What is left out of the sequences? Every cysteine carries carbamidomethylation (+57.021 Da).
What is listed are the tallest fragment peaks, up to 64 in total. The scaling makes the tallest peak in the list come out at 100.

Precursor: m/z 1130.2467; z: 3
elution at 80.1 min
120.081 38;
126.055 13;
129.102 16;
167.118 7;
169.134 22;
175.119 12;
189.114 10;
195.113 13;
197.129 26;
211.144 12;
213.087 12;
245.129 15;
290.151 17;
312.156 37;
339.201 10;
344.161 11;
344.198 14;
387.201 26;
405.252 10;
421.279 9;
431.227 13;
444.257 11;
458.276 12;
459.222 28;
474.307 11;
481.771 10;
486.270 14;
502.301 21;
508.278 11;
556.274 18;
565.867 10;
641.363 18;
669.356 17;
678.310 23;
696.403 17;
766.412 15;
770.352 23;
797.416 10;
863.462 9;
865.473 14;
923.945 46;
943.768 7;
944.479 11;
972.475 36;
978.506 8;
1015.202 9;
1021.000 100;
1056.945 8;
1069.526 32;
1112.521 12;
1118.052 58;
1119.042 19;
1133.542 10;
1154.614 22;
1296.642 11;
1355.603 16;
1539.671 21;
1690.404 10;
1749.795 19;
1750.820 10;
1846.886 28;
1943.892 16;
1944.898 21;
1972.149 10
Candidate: AAFPVPDVFPLPPPPPPLPSPGQASHCSSPATR
Estimated confidence: strong
Chemical formula: C156H234N40O43S
Bond coverage: 14 of 32
Protein: Palladin (PALLD, Q8WX93)
Protein positions: 811-843
Peaks accounted for: y20^2+ = 1021.00, y22^2+ = 1118.05, y18^2+ = 923.95, imm. F = 120.08, int VPD = 312.16, y19^2+ = 972.48, y21^2+ = 1069.53, y18 = 1846.89, int PDVF = 459.22, int PV = 197.13, b4 = 387.20, y13^2+ = 678.31, y15^2+ = 770.35, b11 = 1154.61, int PV-28 = 169.13, int PLPPP = 502.30, int PDVFP = 556.27, b3 = 290.15, int PDVFPL = 669.36, y13 = 1355.60, int FP = 245.13, int FPV = 344.20, b5 = 486.27, int PP = 195.11, y1 = 175.12, int PD = 213.09, a5 = 458.28, int PL = 211.14, y4 = 444.26, y25^2+ = 1296.64, b9 = 944.48, int PVPDV = 508.28, int PLPP = 405.25, b8 = 797.42, int PP-28 = 167.12

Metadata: Derived from Homo sapiens. Recorded for this sample: clinical group: histologically normal; time: adult; material: urinary bladder; extract: basic reversed-phase peptide fractionation; method: basic reversed-phase fractionation, LTQ Orbitrap Elite; fraction: 06. Peptide fragmentation: HCD.